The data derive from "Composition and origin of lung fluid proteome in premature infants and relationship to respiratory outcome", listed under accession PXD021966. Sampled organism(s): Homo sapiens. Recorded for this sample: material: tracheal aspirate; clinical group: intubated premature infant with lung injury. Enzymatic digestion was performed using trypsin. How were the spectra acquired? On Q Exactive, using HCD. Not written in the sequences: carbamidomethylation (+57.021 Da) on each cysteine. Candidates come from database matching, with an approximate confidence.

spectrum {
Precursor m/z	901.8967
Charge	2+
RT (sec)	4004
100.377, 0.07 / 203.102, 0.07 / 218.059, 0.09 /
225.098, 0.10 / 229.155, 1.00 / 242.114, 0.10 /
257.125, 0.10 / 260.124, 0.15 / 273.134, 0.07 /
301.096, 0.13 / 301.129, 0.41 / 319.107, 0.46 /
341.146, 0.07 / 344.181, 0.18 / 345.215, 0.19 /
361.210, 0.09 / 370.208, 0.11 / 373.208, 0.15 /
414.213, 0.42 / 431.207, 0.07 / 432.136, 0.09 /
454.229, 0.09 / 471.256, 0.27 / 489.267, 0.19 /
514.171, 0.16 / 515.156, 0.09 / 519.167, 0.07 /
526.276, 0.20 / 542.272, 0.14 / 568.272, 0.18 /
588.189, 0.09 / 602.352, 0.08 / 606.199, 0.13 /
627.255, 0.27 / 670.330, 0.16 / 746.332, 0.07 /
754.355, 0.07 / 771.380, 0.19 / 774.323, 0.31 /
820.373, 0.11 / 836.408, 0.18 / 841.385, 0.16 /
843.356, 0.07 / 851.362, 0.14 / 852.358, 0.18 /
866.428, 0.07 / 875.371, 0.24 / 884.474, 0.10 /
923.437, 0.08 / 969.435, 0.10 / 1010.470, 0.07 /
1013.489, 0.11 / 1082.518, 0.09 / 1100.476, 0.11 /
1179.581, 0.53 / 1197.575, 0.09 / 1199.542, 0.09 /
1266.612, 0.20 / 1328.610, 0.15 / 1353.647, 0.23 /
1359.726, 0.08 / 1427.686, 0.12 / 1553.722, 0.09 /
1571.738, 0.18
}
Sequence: CGTMSSPLQCIHSPDL, 99%
PTMs: only the fixed ones
Formula: C73H119N21O26S3
Theoretical neutral mass: 1801.7797 Da
Precursor mass error: -0.5 ppm
Intensity explained: 26%
Backbone bonds with an ion: 11 of 15
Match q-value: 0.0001
Source protein: Pulmonary surfactant-associated protein B (SFTPB, P07988)
Position in protein: 366-381
Organism: Homo sapiens
Peak labels: 218.059 is b2; 301.096 is b3-18; 319.107 is b3; 344.181 is y3; 431.207 is y4; 432.136 is b4-18; 519.167 is b5-18; 568.272 is y5; 606.199 is b6-18; 841.385 is y7; 969.435 is y8; 1082.518 is y9; 1179.581 is y10; 1266.612 is y11; 1353.647 is y12